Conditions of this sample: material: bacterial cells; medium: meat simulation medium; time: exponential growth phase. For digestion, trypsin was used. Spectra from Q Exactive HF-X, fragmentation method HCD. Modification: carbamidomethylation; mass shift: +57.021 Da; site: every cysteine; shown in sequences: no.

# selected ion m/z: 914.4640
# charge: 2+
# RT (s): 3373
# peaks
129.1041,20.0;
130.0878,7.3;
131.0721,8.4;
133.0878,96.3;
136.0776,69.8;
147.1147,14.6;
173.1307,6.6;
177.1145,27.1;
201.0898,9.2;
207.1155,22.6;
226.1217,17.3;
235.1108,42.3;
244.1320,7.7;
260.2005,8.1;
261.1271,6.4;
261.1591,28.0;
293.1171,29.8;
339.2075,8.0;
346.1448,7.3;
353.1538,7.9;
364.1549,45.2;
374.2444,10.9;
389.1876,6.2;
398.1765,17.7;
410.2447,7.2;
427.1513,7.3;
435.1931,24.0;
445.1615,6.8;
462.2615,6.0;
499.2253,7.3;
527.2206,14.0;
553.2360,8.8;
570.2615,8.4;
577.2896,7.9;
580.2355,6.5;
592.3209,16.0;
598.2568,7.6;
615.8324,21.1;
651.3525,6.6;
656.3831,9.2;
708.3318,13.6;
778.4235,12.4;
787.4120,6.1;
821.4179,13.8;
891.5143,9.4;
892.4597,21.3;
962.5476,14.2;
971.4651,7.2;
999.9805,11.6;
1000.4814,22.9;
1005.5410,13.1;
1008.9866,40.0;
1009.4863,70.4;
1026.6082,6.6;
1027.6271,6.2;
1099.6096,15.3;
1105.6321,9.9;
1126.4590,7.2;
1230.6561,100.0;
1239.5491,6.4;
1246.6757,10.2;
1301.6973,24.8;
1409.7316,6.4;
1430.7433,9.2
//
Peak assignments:
147.11 y1 +K
260.20 y2 +L
462.26 y4 +SD
577.29 y5 +D
708.33 y6 +M
821.42 y7 +L
892.46 y8 +A
1005.54 y9 +L
1230.66 y11 +PQ
615.83 y11^2
1301.70 y12 +A
651.35 y12^2
1430.74 y13 +E
235.11 b2 +YA
398.18 b3 +Y
527.22 b4 +E
598.26 b5 +A
129.10 y1-H2O
130.09 y1-NH3
207.12 a2
499.23 a4
570.26 a5
339.21 PQL internal
346.14 AYE-H2O internal
364.15 AYE internal
410.24 APQL internal
435.19 AYEA internal
136.08 Y immonium
Top hit: YAYEAPQLALMDSDLK
Reliability: 90%
Not ruled out: none in contention
Mods: none
Chemical formula: C82H126N18O27S
Monoisotopic mass: 1826.8761 Da
Mass error: +20.4 ppm
Share of listed intensity explained: 50%
Cleavages seen: 12 of 15
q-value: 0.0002
Protein: Formate acetyltransferase (pflB, A0AAW9KBM5)
Residues: 493-508
Precursor neutral mass: 1826.913 Da
Order taken from the database: Y1-A2, P6-Q7, S13-D14